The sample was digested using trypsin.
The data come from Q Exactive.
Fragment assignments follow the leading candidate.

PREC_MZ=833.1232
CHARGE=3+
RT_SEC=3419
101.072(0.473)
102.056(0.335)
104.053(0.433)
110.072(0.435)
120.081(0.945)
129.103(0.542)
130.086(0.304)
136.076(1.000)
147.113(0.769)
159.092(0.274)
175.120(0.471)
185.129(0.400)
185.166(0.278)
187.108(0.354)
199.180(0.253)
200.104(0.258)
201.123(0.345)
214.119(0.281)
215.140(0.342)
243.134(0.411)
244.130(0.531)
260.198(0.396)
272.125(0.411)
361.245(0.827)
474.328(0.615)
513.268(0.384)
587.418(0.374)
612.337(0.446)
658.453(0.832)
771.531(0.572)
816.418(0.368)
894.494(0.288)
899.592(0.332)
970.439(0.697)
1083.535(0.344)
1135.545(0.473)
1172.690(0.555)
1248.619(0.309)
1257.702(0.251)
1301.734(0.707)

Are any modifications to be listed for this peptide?
Nope.

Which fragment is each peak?
y1 (147.11), y2 (260.20), y3 (361.25), y4 (474.33), y5 (587.42), y6 (658.45), y7 (771.53), y8 (899.59), y11 (1172.69), y12 (1301.73), b2 (214.12), b5 (513.27), b6 (612.34), b10 (970.44), b11 (1083.54), y1-18 (129.10), y1-17 (130.09), int LA (185.13), int AQ (200.10), int IT (215.14), int EL (243.13), imm. Q (101.07), imm. E (102.06)

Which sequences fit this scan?
1) VNGELVDAGDLIESDAQLAIITIK, 99%